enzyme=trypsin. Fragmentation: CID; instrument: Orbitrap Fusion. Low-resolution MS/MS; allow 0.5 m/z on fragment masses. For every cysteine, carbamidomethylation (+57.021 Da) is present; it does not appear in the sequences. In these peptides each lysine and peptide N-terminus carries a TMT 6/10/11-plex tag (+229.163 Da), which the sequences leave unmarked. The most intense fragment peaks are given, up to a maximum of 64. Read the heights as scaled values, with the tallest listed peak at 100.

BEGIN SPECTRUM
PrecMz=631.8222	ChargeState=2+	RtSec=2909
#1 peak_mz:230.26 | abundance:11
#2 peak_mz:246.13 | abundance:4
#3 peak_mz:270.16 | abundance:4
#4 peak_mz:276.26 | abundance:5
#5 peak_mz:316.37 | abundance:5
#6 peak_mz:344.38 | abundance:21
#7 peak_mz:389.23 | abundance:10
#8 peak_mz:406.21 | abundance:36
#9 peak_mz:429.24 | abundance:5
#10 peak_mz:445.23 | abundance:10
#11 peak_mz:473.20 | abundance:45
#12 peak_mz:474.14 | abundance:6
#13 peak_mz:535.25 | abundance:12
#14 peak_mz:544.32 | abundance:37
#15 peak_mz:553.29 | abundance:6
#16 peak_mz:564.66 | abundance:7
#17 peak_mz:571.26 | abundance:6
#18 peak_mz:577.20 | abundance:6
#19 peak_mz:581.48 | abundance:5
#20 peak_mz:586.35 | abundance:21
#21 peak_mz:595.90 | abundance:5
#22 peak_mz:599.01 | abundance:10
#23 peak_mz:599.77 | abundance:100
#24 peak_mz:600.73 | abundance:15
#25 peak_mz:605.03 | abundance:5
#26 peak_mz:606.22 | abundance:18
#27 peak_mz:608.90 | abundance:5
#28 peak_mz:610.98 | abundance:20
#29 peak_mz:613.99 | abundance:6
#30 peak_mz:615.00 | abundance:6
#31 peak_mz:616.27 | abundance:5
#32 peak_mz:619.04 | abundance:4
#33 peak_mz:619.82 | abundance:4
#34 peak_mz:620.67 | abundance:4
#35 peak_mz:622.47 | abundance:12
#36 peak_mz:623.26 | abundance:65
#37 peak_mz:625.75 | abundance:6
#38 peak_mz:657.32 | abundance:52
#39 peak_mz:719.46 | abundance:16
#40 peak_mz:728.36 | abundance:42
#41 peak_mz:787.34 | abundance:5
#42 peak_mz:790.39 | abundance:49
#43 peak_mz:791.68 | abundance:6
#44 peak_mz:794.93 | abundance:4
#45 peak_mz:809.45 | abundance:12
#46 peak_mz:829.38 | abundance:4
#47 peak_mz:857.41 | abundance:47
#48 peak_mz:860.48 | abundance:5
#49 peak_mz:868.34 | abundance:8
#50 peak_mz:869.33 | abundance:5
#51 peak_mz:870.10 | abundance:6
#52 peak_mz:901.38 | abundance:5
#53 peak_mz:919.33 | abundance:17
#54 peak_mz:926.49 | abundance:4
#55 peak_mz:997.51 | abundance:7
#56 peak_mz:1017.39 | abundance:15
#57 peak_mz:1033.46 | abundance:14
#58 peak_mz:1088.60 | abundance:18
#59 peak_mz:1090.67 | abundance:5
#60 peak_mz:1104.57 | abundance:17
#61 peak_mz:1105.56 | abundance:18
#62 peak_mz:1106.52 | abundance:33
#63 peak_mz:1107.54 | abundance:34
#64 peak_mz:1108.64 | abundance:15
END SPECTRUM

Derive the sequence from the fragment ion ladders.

Neutral mass 1261.630 Da (precursor m/z 631.8222, 2+).

The y-ion series, read from the C-terminus, with a start of 19.018 (water plus a proton):
y2 246.13: +227.11 = a gap consistent with A + R, or L/I + N, or Q + V
y3 406.21: +160.08 = C(+57.02)
y4 535.25: +129.04 = E
y5 606.22: +70.97 = A
y6 719.46: +113.24 = L/I
y7 790.39: +70.93 = A
y8 919.33: +128.94 = E
Beyond the last y ion, up to the whole peptide (MH+): 343.31 = N with the terminal +229.16

b series | from N-terminus | start H+ (1.007):
b1 344.38: +343.37 = N with the terminal +229.16
b2 473.20: +128.82 = E
b3 544.32: +71.12 = A
b4 657.32: +113.00 = L/I
b5 728.36: +71.04 = A
b6 857.41: +129.05 = E
b7 1017.39: +159.98 = C(+57.02)
b8 1088.60: +71.21 = A
Spacing between the final b ion and MH+ minus water: 156.03 = R

The peptide comes out as NEALAECAR, calculated mass 1261.629 Da. The masses do not tell L from I, so that choice is not read from the ladders.

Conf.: secure, 99%
Fragment assignments: 246.13 y2 | 406.21 y3 | 535.25 y4 | 606.22 y5 | 719.46 y6 | 790.39 y7 | 919.33 y8 | 344.38 b1 | 473.20 b2 | 544.32 b3 | 657.32 b4 | 728.36 b5 | 857.41 b6 | 1017.39 b7 | 1088.60 b8 | 389.23 y3-17 | 901.38 y8-18 | 316.37 a1 | 445.23 a2 | 829.38 a6 | 623.26 prec-18(2+) | 474.14 b2 isotope